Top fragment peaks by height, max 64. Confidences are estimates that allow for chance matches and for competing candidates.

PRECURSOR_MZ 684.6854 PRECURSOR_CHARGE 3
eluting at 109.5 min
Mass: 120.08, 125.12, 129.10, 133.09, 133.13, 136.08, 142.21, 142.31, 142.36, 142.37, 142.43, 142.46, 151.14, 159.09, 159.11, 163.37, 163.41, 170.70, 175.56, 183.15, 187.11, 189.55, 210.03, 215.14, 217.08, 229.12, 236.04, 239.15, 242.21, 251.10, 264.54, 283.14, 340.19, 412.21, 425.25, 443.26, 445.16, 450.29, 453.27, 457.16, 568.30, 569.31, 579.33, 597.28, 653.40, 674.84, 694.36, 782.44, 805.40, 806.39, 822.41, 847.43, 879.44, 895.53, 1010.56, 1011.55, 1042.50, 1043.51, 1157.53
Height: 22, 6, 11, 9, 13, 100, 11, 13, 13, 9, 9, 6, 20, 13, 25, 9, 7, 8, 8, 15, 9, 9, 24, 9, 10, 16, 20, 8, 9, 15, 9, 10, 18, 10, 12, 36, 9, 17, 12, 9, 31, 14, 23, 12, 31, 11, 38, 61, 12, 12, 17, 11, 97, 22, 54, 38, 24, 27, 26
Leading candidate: K[Label:2H(4)]FYPLEIDYGQDEEAVK[Label:2H(4)]
Assignment confidence: almost certain, 99%
Modified residues: a SILAC label on K1 and a SILAC label on K17
Chemical formula: C94H130[2H]8N20O31
Matched intensity: 63%
Bond coverage: 11 of 16
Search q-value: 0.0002
Protein: Poly [ADP-ribose] polymerase 1 (PARP1, P09874)
Protein positions: 637-653
Organism: Homo sapiens
Observed mass: 2051.034 Da
Order not fixed by the main ion series: K1-Y3, P4-L5, E14-V16
Identified fragments: [(151.14, "y1 +K[Label:2H(4)]"), (450.29, "y4 +EAV"), (579.33, "y5 +E"), (694.36, "y6 +D"), (822.41, "y7 +Q"), (879.44, "y8 +G"), (1042.50, "y9 +Y"), (1157.53, "y10 +D"), (805.40, "y14 2+"), (443.26, "b3 +K[Label:2H(4)]FY"), (653.40, "b5 +PL"), (782.44, "b6 +E"), (895.53, "b7 +I"), (1010.56, "b8 +D"), (133.13, "y1-H2O"), (425.25, "b3-H2O"), (229.12, "internal ID"), (340.19, "internal PLE"), (453.27, "internal PLEI"), (568.30, "internal PLEID"), (120.08, "immonium F"), (136.08, "immonium Y"), (1043.51, "y9 M+1")]

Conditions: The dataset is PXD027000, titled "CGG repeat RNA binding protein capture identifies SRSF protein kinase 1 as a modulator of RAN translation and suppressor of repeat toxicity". The sample was prepared from Homo sapiens. The protease used was trypsin. Instrument used: Orbitrap Fusion. Fragmentation used: HCD.